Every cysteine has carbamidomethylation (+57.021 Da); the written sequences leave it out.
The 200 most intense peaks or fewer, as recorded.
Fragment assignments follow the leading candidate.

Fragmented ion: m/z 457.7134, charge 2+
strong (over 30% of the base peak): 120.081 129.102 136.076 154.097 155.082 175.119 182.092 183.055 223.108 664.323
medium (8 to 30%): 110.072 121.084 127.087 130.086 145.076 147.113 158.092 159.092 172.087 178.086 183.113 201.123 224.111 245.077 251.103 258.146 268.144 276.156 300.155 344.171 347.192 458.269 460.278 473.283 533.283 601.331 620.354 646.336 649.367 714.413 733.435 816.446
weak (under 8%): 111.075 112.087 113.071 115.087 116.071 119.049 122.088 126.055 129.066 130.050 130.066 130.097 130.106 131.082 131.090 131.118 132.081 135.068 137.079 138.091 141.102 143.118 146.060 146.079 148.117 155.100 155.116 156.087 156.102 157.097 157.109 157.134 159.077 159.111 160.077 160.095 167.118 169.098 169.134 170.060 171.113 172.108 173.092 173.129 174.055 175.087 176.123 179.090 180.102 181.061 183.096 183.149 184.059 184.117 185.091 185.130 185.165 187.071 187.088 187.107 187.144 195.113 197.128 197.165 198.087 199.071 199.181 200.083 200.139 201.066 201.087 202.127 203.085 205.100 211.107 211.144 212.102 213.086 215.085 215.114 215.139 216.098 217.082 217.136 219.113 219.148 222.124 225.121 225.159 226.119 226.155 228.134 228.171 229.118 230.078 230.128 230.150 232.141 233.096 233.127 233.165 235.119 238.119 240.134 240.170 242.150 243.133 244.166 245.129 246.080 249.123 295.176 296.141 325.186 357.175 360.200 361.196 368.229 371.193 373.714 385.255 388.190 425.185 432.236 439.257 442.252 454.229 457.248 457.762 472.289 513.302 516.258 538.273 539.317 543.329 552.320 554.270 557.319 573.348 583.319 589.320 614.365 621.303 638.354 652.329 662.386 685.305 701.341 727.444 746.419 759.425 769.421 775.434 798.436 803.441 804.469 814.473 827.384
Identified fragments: 175.119 y1 +R | 361.196 y2 +W | 432.236 y3 +A | 533.283 y4 +T | 664.323 y5 +M | 827.384 y6 +Y | 251.103 b2 +SY | 157.109 y1-H2O | 158.092 y1-NH3 | 344.171 y2-NH3 | 516.258 y4-NH3 | 223.108 a2 | 112.087 immonium R-NH3 | 136.076 immonium Y | 159.092 immonium W | 137.079 immonium Y isotope | 160.095 immonium W isotope | 176.123 y1 isotope | 224.111 a2 isotope
Sequences that fit:
#1 SYMTAWR	probable
Mods: none
Backbone bonds with an ion: 6 of 6
Precursor neutral mass: 913.412 Da
Order taken from the database: none

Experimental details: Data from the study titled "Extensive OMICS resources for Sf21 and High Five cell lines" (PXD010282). Species listed for the study: Spodoptera frugiperda and Trichoplusia ni. The sample: strain: Sf21; material: cells; extract: tryptic peptides, high pH reversed-phase prefractionated; method: MaxQuant Andromeda peak list, HCD FTMS. Peptides were produced with trypsin as the protease. Charge deconvolution was applied to those fragments whose charge was readable.